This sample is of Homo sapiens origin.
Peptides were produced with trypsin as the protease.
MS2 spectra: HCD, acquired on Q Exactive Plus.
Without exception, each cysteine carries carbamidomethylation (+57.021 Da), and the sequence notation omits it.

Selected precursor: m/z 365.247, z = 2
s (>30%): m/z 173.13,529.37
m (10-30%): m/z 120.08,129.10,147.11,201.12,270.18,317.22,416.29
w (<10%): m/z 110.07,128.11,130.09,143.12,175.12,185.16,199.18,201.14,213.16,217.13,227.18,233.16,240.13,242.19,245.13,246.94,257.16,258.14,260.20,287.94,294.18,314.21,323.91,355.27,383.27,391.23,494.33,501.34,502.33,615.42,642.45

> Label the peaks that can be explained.
  129.10 y1-H2O
  130.09 y1-NH3
  147.11 y1
  173.13 a2
  185.16 IV-CO internal
  199.18 LI-CO internal
  201.12 b2
  213.16 IV internal
  227.18 LI internal
  242.19 y2-H2O
  260.20 y2
  270.18 IVG internal
  314.21 b3
  317.22 y3
  383.27 LIVG internal
  416.29 y4
  529.37 y5
  642.45 y6

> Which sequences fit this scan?
SLIVGLK
Match confidence: secure, 99%

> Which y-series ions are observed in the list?
y1, y2, y3, y4, y5 and y6.

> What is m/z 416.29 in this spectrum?
The peak at m/z 416.29 is assigned to y4, which represents the last 4 residues (VGLK), charge 1+.